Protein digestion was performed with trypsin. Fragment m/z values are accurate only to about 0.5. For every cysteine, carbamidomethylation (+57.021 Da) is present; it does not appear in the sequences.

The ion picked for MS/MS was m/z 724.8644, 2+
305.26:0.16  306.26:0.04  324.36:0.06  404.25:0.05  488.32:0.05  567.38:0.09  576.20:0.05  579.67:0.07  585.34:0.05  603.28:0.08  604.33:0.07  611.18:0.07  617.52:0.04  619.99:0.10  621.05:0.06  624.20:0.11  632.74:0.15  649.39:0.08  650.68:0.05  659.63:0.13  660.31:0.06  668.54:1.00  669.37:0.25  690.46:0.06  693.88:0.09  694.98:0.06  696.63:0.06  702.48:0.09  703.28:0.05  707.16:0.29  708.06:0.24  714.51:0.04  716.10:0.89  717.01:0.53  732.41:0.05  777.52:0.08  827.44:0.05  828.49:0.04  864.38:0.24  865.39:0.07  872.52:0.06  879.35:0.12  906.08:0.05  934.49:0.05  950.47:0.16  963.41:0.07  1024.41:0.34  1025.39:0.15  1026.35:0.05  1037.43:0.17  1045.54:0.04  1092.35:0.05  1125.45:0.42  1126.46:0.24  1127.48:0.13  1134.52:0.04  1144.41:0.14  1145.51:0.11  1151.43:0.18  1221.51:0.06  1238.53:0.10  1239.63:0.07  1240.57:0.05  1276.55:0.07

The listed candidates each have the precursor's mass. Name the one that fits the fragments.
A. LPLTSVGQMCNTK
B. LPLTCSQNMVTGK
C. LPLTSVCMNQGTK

Answer: B
The b and y ion matches total 7 for A, 14 for B and 9 for C.

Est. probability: 0.99
Peaks accounted for:
* 305.26 = y3
* 404.25 = y4
* 649.39 = y6
* 864.38 = y8
* 1024.41 = y9
* 1125.45 = y10
* 1238.53 = y11
* 619.99 = y11 2+
* 668.54 = y12 2+
* 585.34 = b5
* 1045.54 = b9
* 1144.41 = b10
* 1221.51 = y11-NH3
* 567.38 = b5-H2O
* 716.10 = p-H2O 2+
* 865.39 = y8 M+1
* 1025.39 = y9 M+1
* 1145.51 = b10 M+1
* 1239.63 = y11 M+1